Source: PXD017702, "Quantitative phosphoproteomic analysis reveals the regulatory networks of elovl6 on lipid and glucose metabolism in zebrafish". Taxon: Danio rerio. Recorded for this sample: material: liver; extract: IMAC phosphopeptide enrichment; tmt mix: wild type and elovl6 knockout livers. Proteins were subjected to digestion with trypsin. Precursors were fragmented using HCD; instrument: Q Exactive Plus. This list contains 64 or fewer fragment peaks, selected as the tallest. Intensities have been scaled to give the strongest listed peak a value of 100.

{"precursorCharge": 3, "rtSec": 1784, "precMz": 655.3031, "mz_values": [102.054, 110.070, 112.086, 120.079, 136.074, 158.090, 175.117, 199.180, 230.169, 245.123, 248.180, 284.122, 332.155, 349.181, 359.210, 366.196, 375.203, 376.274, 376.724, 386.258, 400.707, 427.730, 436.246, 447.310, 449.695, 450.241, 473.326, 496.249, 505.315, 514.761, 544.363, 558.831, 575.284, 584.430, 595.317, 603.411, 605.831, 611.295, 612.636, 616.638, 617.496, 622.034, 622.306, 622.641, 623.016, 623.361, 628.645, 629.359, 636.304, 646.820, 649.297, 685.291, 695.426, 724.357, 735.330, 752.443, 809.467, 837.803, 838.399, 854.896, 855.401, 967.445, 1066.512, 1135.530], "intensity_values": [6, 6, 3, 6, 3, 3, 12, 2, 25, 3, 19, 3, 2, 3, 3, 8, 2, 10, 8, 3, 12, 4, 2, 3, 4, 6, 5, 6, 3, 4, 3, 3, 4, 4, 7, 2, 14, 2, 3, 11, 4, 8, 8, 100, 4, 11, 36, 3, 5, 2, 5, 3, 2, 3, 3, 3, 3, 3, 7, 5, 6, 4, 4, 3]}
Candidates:
1. [+229.1629]-ESERS[+79.9663]VENEVFSSR: confident
Mods: a TMT 6/10/11-plex tag on the N-terminus and phosphorylation on S5
Molecular formula: C75[13C]4H128N22[15N]O33P
Calculated mass: 1962.8887 Da
Precursor mass error: -0.6 ppm
Intensity explained: 53%
Protein's organism: Danio rerio
Peak identities: 102.05: imm. E, 112.09: imm. R-NH3, 120.08: imm. F, 158.09: y1-NH3, 175.12: y1, 230.17: intact tag, 245.12: y2-NH3, 332.16: y3-NH3, 349.18: y3, 359.21: b1, 366.20: b4^2+, 400.71: b5-H3PO4^2+, 449.70: b5^2+, 450.24: b6-H3PO4^2+, 496.25: y4, 514.76: b7-H3PO4^2+, 575.28: b3, 595.32: y5, 622.64: precursor-H3PO4^3+, 636.30: b9-H3PO4^2+, 649.30: precursor-H2O^3+, 685.29: b9^2+, 724.36: y6, 838.40: y7, 967.45: y8, 1066.51: y9, 1135.53: y10-H3PO4